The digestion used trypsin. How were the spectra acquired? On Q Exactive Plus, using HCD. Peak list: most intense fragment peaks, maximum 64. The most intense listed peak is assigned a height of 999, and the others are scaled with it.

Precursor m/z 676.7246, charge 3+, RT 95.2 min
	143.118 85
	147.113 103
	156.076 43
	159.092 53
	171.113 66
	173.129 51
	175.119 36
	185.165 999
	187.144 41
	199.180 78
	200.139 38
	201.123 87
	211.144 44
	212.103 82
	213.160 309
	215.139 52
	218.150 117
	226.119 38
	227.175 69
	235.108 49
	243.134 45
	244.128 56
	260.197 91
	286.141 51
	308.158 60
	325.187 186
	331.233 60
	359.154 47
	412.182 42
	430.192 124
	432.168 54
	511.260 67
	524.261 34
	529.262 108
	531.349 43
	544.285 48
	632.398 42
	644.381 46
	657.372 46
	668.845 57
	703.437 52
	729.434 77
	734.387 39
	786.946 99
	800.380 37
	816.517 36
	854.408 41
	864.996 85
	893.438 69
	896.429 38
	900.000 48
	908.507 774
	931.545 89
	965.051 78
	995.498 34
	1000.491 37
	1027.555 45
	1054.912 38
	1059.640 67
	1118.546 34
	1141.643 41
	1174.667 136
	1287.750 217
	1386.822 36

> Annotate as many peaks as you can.
143.118 int(AV-CO), 147.113 y1, 171.113 int(AV), 185.165 a2, 199.180 int(LL-CO), 200.139 y2-H2O, 201.123 y2-NH3, 213.160 b2, 218.150 y2, 227.175 int(LL), 244.128 int(DK), 286.141 int(VDA), 331.233 y3, 359.154 int(DKD), 531.349 y5, 632.398 y6, 644.381 y12 2+, 703.437 y7, 729.434 y14 2+, 786.946 y15 2+, 816.517 y8, 864.996 y17 2+, 900.000 y18-NH3 2+, 908.507 y18 2+, 931.545 y9, 965.051 y19 2+, 1059.640 y10, 1174.667 y11, 1287.750 y12, 1386.822 y13

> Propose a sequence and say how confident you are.
VISGVDAVIDKDLATSLLAK 99%